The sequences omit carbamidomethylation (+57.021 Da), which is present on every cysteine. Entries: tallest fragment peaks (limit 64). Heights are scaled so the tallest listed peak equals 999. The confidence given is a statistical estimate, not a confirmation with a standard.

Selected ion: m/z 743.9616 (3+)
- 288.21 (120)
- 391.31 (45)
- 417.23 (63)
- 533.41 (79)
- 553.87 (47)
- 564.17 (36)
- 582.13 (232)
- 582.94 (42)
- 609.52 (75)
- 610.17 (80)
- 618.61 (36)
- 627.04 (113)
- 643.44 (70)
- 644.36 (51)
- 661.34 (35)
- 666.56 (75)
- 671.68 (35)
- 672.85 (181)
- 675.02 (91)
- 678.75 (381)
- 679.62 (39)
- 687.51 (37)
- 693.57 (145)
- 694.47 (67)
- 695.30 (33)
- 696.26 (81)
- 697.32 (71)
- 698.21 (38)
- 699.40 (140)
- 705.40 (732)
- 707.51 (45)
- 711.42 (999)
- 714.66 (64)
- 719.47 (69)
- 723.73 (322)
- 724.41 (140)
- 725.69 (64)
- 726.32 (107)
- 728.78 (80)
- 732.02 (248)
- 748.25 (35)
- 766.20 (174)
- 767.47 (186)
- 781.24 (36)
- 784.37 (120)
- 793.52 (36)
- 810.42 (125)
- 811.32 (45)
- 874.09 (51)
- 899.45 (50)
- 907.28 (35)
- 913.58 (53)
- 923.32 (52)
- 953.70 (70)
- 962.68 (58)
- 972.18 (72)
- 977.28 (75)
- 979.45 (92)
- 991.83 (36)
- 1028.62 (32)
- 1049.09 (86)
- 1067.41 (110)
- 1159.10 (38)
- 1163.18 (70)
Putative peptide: ETEHISSPWGES[+79.9663]S[+79.9663]PEELR
ID confidence: 0.99
Modifications: phosphorylation on S12 and phosphorylation on S13
Elemental formula: C88H134N24O40P2
Explained intensity: 43%
Bonds covered: 10 of 17
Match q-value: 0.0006
Order taken from the database: E1-I5, P8-W9, G10-E11, P14-E15
Assigned peaks:
  288.21 y2
  417.23 y3
  533.41 y9-H3PO4++
  582.13 y9++
  610.17 b5
  643.44 y5
  675.02 y11-H3PO4++ or y10++
  711.42 prec-H3PO4+++
  723.73 y11++
  766.20 b7-H2O
  767.47 y12++
  784.37 b7
  810.42 y6
  811.32 y6 13C
  907.28 b15++
  977.28 y7
  979.45 b17-H3PO4++
  1028.62 b17++
  1067.41 b9

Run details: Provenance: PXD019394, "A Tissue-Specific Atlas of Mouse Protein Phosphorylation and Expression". Sample: Mus musculus. Recorded for this sample: run type: fraction series; material: testis; extract: phosphopeptides, SCX-IMAC enrichment; fraction: 5. For digestion, trypsin was used. Peptides were fragmented with CID and the spectra were recorded on LTQ Orbitrap. Fragment masses are of low resolution, good to about 0.5 m/z.